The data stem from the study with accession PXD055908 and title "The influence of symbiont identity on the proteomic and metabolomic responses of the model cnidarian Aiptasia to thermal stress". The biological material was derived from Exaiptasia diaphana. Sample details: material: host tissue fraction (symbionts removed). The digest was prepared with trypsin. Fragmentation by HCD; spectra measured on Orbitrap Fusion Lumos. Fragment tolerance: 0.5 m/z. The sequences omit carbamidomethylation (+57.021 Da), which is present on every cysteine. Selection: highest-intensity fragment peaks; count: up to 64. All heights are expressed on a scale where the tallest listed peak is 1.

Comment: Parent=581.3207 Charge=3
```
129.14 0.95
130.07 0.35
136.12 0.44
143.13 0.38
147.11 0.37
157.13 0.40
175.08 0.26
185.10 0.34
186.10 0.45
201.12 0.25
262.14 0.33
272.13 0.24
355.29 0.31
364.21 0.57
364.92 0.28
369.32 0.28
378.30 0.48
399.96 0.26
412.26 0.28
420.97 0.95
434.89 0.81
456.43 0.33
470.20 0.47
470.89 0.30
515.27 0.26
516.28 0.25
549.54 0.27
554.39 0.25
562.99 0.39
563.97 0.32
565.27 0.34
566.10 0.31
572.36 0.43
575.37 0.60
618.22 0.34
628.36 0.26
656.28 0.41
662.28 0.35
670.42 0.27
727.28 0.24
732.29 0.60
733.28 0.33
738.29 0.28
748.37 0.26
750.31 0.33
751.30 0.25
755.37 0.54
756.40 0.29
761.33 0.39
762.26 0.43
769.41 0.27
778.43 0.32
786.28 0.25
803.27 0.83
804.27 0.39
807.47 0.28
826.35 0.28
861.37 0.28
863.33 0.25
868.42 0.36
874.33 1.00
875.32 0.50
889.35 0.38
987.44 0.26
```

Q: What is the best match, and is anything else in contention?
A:
1. KLREEVLAANNEIDK, probability 0.99

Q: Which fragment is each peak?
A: y1+ = 147.11, y2+ = 262.14, b6++ = 378.30, b7++ = 434.89, b8++ = 470.20, b10++ = 562.99, p-H2O+++ = 575.37, y5+ = 618.22, b5+ = 656.28, y6+ = 732.29, y6+ 13C = 733.28, b6-NH3+ = 738.29, b6+ = 755.37, b6+ 13C = 756.40, y7-NH3+ = 786.28, y7+ = 803.27, y7+ 13C = 804.27, y14++ = 807.47, b7+ = 868.42, y8+ = 874.33, y8+ 13C = 875.32, y9+ = 987.44

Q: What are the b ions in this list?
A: b5, b6, b7, b8 and b10.

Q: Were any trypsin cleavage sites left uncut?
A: 2 in total, after K1 and R3.

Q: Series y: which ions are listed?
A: y1, y2, y5, y6, y7, y8, y9 and y14.

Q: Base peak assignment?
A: m/z 874.33: y8+, the last 8 residues (AANNEIDK), charge 1+.